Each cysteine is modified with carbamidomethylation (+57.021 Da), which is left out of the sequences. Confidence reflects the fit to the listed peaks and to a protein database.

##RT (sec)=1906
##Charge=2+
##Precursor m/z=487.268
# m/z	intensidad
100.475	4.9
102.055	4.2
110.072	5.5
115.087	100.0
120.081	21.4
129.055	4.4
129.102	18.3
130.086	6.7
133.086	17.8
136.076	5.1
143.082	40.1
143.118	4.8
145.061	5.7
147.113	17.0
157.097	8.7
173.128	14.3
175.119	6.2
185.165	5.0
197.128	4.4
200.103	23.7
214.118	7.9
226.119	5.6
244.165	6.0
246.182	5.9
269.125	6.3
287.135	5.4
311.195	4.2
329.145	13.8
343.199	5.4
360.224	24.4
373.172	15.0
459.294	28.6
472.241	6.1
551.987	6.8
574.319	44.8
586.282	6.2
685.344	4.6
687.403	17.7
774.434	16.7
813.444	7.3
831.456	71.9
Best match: (carb)-VGSLDVNVK [good, 85%]; alternatively something else [speculative, 15%]
Calculated mass: 972.5240 Da; Intensity explained: 77%; Bonds covered: 8 of 8; Taxon: Mus musculus
Assigned peaks:
ion	m/z
a1	115.09
y1-H2O	129.10
y1-NH3	130.09
b1	143.08
internal GS	145.06
y1	147.11
b2	200.10
internal VN	214.12
y2	246.18
b3-H2O	269.13
b3	287.14
internal DVN	329.15
y3-NH3	343.20
y3	360.22
internal GSLD	373.17
y4	459.29
y5	574.32
y6	687.40
y7	774.43
y8-H2O	813.44
y8	831.46

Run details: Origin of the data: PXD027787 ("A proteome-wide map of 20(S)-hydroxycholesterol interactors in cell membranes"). Biological source: Mus musculus. Sample conditions: strain: NIH3T3; material: cell lysate; extract: biotinylated 20(S)-hydroxycholesterol probe pulldown. Digested with trypsin. Peptide fragmentation: HCD.